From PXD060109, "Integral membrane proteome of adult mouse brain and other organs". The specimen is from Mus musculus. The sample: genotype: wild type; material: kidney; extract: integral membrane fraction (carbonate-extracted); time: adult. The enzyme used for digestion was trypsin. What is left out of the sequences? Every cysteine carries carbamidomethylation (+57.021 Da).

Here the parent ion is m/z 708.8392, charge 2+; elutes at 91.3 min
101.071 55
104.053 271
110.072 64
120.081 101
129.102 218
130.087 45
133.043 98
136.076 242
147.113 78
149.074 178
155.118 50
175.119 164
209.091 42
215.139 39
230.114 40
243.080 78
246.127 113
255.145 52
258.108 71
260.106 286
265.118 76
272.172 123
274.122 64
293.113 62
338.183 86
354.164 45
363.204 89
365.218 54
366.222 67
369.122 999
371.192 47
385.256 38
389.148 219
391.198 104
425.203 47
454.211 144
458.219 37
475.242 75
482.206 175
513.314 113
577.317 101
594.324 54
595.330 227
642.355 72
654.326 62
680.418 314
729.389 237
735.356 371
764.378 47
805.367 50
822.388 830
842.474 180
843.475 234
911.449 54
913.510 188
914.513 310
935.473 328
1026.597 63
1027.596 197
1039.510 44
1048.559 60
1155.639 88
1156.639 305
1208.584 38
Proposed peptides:
1. [Gln->pyro-Glu]-QPCLISPYHYR [very high, 99%]
Precursor error: -1.2 ppm
Backbone bonds with an ion: 8 of 10
Species: Mus musculus
Precursor neutral mass: 1415.664 Da
Order not fixed by the main ion series: Q1-P2, P7-Y8
Matched peaks: y1 (175.119); y2 (338.183); y3 (475.242); y5 (735.356); y6 (822.388); y7 (935.473); y8 (1048.559); y9 (1208.584); b2 (209.091); b3 (369.122); b4 (482.206); y3-NH3 (458.219); y6-NH3 (805.367); a4 (454.211); immonium Q (101.071); immonium H (110.072); immonium C(cam) (133.043); immonium Y (136.076)